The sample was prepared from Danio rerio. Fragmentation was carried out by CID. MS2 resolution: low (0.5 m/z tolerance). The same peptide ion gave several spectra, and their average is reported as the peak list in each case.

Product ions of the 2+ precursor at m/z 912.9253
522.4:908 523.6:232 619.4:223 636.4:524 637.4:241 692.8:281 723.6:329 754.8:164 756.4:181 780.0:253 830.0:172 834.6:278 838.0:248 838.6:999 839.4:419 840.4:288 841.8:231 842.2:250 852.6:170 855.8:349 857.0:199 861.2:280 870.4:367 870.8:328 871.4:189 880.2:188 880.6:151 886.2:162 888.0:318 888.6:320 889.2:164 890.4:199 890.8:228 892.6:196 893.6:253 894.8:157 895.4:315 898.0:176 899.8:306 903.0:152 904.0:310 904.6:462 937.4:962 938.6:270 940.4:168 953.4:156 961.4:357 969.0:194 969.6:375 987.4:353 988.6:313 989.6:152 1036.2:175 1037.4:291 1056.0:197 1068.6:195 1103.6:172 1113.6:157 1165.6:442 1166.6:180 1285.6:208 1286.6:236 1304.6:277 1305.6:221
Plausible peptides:
1. IEQMSAEVVDSNPYSR	fairly high, 90%
PTMs: none
Calculated monoisotopic mass: 1823.8360 Da
Share of listed intensity explained: 40%
Protein: Ubiquitin-like modifier-activating enzyme 5 (uba5, X1WER2)
Location: 36-51
Stretches of unproven order: I1-A6, E7-V8, P13-R16
Identified fragments:
522.4 → y4
523.6 → y4 iso1
636.4 → y5
637.4 → y5 iso1
723.6 → y6
838.6 → y7
839.4 → y7 iso1
888.6 → b8
904.0 → precursor-18^2
937.4 → y8
938.6 → y8 iso1
969.6 → b9-18
987.4 → b9
1165.6 → y10
1166.6 → y10 iso1
1285.6 → b12-18
1286.6 → b12-17